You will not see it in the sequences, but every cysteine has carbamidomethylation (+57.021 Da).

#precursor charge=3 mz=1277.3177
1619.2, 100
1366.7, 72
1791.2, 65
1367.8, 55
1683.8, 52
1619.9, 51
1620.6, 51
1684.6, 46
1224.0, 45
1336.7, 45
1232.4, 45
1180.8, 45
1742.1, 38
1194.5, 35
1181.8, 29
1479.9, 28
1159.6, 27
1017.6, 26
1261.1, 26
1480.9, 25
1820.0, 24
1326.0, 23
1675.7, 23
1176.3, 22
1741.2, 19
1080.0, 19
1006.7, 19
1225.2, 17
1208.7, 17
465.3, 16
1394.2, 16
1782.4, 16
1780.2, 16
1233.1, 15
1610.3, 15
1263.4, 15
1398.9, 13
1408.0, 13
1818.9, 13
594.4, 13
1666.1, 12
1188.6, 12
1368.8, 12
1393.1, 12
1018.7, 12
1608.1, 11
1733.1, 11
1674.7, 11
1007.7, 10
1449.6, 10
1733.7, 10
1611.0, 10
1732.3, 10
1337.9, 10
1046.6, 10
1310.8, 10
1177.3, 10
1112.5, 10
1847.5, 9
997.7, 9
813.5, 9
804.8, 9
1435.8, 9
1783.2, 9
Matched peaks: b4 at 465.3, b5 at 594.4, y14^2 at 804.8, y7 at 813.5, y17-H2O^2 at 997.7, y17^2 or b25^3 at 1006.7, y9 at 1017.6, y9 13C at 1018.7, b9 at 1046.6, b18^2 at 1112.5, b10 at 1159.6, b19^2 at 1176.3, y10 at 1180.8, y10 13C at 1181.8, b21^2 at 1261.1, y21-H2O^2 at 1263.4, b22^2 at 1326.0, y12 at 1366.7, y12 13C at 1367.8, y23^2 at 1393.1, b24^2 at 1435.8, y24^2 at 1449.6, y13 at 1479.9, y13 13C at 1480.9, y14 at 1608.1, y27^2 at 1619.2, b28^2 at 1666.1, y28^2 at 1683.8, y29^2 at 1741.2, b15 at 1818.9
Ranking:
1) HLVDEPQNLIKQNCD[+14.0157]QFEKLGEYGFQNALIVR	55%
2) HLVDEPQNLIK[+14.0157]QNCDQFEKLGEYGFQNALIVR	25%
3) HLVDEPQNLIKQNCDQFE[+14.0157]KLGEYGFQNALIVR	5%
Protein: Albumin (ALB, P02769) | Residues: 402-433 | Organism: Bos taurus | Measured neutral mass: 3828.931 Da

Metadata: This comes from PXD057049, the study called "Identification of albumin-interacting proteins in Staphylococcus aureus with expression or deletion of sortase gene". Sample origin: Staphylococcus aureus. Sample conditions: genotype: srtA deletion; treatment: albumin bait; extract: albumin pull-down. Digested with trypsin. Acquisition details: instrument LTQ Orbitrap Elite, fragmentation CID. Fragment tolerance: 0.5 m/z.